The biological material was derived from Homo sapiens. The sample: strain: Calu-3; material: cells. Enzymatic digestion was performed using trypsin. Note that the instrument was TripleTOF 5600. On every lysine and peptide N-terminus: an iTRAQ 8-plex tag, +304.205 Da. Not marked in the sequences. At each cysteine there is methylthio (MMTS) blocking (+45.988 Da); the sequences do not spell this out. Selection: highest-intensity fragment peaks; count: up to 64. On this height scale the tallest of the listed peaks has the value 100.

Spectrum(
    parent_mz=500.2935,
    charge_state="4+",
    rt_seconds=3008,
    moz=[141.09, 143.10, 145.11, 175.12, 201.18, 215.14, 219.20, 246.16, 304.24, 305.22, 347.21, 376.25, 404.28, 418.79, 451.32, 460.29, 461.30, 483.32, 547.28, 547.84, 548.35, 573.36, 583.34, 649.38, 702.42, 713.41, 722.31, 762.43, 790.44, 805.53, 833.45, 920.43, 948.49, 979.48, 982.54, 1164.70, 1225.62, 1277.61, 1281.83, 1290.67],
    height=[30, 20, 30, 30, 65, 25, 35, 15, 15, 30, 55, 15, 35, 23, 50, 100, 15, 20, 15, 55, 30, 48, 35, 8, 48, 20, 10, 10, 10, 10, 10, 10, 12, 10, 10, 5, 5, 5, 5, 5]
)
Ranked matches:
1. VKEEAMEILTAR - 0.99
PTMs: only the fixed ones; Chemical formula: C73[13C]14H152N22[15N]2O26S; Monoisotopic mass: 1997.1441 Da; Mass error: +0.4 ppm; Explained intensity: 46%; Bond coverage: 11 of 11; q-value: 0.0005; Protein: SPATS2-like protein (SPATS2L, Q9NUQ6); Organism: Homo sapiens; Neutral mass: 1997.145 Da
Assignments: {"175.12": "y1", "246.16": "y2", "347.21": "y3", "404.28": "b1", "418.79": "b2²⁺", "460.29": "y4", "483.32": "b3²⁺", "547.84": "b4²⁺", "583.34": "b5²⁺", "702.42": "y6", "713.41": "b7²⁺", "762.43": "internal-KEEA", "833.45": "y7"}